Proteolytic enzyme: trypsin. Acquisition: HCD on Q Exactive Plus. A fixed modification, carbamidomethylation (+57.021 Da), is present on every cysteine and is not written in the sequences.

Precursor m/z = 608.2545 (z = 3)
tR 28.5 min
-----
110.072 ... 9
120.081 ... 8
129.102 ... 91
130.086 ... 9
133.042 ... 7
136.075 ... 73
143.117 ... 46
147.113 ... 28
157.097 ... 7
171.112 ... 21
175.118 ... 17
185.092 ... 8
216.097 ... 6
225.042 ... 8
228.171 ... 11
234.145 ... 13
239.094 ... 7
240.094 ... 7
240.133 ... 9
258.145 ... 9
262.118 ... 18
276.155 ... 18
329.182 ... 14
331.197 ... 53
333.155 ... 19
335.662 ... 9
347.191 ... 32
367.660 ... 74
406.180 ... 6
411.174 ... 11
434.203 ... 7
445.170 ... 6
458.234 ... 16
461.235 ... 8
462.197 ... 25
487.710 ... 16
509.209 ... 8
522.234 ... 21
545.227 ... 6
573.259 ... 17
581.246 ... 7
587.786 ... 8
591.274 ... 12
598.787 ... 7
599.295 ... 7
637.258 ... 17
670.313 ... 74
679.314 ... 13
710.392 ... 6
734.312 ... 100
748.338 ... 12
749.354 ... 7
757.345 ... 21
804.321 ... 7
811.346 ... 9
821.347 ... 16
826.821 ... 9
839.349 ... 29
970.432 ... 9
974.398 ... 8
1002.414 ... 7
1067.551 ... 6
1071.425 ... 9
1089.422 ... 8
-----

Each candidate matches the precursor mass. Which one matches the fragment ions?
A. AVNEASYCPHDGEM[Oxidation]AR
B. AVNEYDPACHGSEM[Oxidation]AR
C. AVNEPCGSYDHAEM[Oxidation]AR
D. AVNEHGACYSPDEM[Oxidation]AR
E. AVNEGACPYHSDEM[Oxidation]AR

Selected: D, AVNEHGACYSPDEM[Oxidation]AR. The b and y ions that match come to 4 for A, 4 for B, 4 for C, 14 for D and 5 for E.

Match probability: 0.99
Matched peaks:
- Imm-H, 110.072
- Imm-C(cam), 133.042
- Imm-Y, 136.075
- a2, 143.117
- SP-CO internal, 157.097
- b2, 171.112
- y1, 175.118
- SP internal, 185.092
- y6-CH4SO++, 335.662
- y6++, 367.660
- y7++, 411.174
- y4-CH4SO, 458.234
- y4, 522.234
- b10++, 545.227
- y5-CH4SO, 573.259
- y5, 637.258
- y6-CH4SO, 670.313
- b7, 679.314
- y6, 734.312
- y7-CH4SO, 757.345
- y7-NH3, 804.321
- a8, 811.346
- y7, 821.347
- y14++, 826.821
- b8, 839.349
- b9, 1002.414
- b10-H2O, 1071.425
- b10, 1089.422